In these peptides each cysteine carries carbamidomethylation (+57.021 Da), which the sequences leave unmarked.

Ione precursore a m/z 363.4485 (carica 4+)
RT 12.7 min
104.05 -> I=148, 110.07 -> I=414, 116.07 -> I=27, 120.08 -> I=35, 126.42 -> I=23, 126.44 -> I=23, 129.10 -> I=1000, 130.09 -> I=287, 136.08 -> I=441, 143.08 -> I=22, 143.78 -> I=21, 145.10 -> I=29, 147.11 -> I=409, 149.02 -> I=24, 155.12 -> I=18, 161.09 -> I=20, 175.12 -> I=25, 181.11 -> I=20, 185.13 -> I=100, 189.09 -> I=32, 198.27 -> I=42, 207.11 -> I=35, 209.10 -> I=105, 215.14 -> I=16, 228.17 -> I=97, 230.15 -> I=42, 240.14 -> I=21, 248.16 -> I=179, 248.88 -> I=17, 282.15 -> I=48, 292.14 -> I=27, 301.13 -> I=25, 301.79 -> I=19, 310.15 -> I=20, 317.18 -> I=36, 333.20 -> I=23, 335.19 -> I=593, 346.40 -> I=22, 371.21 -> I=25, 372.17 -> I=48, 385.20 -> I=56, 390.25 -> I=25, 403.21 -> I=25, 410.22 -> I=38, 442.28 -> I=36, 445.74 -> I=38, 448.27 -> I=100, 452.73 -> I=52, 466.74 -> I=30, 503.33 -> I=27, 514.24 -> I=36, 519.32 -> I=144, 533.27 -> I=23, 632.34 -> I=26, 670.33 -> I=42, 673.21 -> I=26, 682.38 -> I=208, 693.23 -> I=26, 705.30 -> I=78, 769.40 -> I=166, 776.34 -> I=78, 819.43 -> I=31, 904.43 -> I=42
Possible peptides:
- VKMTTAHYAISTK (confidence 99%)
Modified residues: none; Formula: C64H107N17O19S; Monoisotopic mass: 1449.7650 Da; Precursor error: -0.1 ppm; Intensity explained: 83%; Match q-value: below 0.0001; From protein: General stress protein FMN-binding split barrel domain-containing protein (SMACR_00802, A0A8S8ZZU6); Position in protein: 211-223; Stretches of unproven order: V1-K2, M3-T5
Peak labels: {"y1-18": 129.10, "y3": 335.19, "Imm-Y": 136.08, "Imm-H": 110.07, "y1": 147.11, "y1-17": 130.09, "y6": 682.38, "y2": 248.16, "b7": 769.40, "Imm-M": 104.05, "y5": 519.32, "int. AH": 209.10, "y4": 448.27, "int. AI": 185.13, "b2": 228.17, "b7^2": 385.20, "int. AHY": 372.17, "y2-18": 230.15, "y7^2": 410.22, "y8^2": 445.74, "y3-18": 317.18, "int. ST": 189.09, "y7": 819.43, "b8^2": 466.74, "y2-17^2": 116.07, "int. TAH-18": 292.14, "b6": 632.34, "int. HY": 301.13, "int. AH-28": 181.11, "int. ST-28": 161.09, "int. TAH": 310.15}

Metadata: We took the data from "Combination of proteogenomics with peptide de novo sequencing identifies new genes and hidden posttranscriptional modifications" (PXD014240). Sample: Sordaria macrospora. The enzyme used for digestion was trypsin.